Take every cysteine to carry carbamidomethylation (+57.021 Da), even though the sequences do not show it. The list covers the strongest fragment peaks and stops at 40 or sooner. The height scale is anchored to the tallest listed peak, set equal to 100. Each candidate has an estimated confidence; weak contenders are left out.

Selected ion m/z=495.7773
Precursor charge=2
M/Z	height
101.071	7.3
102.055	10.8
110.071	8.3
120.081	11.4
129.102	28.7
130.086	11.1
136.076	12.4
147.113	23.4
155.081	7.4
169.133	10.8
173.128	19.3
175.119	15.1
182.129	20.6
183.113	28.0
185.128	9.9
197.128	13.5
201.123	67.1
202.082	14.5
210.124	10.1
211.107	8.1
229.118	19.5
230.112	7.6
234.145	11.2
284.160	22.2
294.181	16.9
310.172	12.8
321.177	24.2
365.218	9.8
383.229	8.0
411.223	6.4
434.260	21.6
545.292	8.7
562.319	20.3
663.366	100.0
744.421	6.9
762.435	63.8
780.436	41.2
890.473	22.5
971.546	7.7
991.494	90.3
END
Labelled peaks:
663.366  y6
201.123  a2
762.435  y7
129.102  y1-H2O
321.177  y3
147.113  y1
434.260  y4
562.319  y5
229.118  b2
310.172  b3-H2O
234.145  y2
130.086  y1-NH3
102.055  a1
545.292  y5-NH3
211.107  b2-H2O
230.112  int TQ
101.071  imm. Q
744.421  y7-H2O
411.223  b4-H2O
Suggested sequence: EVVTQLSSK
Confidence in the match: almost certain, 99%
Molecular formula: C42H75N11O16; Precursor error: +0.7 ppm; Share of listed intensity explained: 53%; Observed mass: 989.540 Da; Residues whose order the peaks leave open: E1-V2

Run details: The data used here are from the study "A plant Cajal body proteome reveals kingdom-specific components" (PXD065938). The sample was sourced from Nicotiana benthamiana. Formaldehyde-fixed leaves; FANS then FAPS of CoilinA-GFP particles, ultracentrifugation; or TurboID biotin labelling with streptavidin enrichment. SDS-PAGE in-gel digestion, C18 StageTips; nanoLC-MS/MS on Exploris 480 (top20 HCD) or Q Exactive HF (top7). The sample: material: leaf nuclear fractions and isolated Cajal bodies; extract: fluorescence-activated sorted nuclei and particles, crosslink reversed; method: label-free, Orbitrap Exploris 480, top20 HCD; pooled peak list. Digested with trypsin. Where isotope peaks gave a fragment's charge, it was converted to its singly charged m/z.